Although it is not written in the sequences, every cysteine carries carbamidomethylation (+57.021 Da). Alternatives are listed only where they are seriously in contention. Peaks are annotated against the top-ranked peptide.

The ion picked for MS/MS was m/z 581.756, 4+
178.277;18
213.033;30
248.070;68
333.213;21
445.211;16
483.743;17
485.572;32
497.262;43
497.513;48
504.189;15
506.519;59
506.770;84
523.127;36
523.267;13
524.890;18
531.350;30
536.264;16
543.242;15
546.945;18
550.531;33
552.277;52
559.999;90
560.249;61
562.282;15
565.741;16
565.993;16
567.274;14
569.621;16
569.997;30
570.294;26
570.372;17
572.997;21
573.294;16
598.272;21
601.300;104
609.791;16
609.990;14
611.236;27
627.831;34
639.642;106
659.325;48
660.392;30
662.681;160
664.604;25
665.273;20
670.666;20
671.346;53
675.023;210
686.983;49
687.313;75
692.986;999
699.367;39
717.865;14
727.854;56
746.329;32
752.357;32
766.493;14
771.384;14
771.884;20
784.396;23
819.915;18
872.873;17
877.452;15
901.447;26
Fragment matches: {"248.070": "b2", "333.213": "y3", "445.211": "y7++", "485.572": "y12+++", "504.189": "b8++", "523.127": "b4", "523.267": "y13+++", "524.890": "b13+++", "546.945": "y14+++", "552.277": "y9++", "559.999": "y18++++", "560.249": "y18++++ isotope", "562.282": "y5", "601.300": "y15+++", "609.791": "y10++", "611.236": "b10++", "639.642": "y16+++", "659.325": "y11++", "664.604": "b16+++", "692.986": "y17+++", "727.854": "y12++", "746.329": "y18+++", "752.357": "y6", "784.396": "y13++", "819.915": "y14++", "901.447": "y15++"}
Best match: SCCDYALHVDITHW[Trp->Kynurenin]NDSVK (confidence 90%)
Modifications: oxidation to kynurenine on W14
Theoretical neutral mass: 2322.9998 Da
Intensity explained: 59%
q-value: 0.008
Order not shown by the fragments: I11-T12, N15-D16, S17-K19

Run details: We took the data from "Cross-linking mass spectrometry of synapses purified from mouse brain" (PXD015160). The analysed material came from Mus musculus. Recorded for this sample: material: hippocampal synaptosomes; treatment: DSSO cross-linking. Proteolytic enzyme: trypsin. Instrument used: LTQ Orbitrap. Fragmentation used: CID.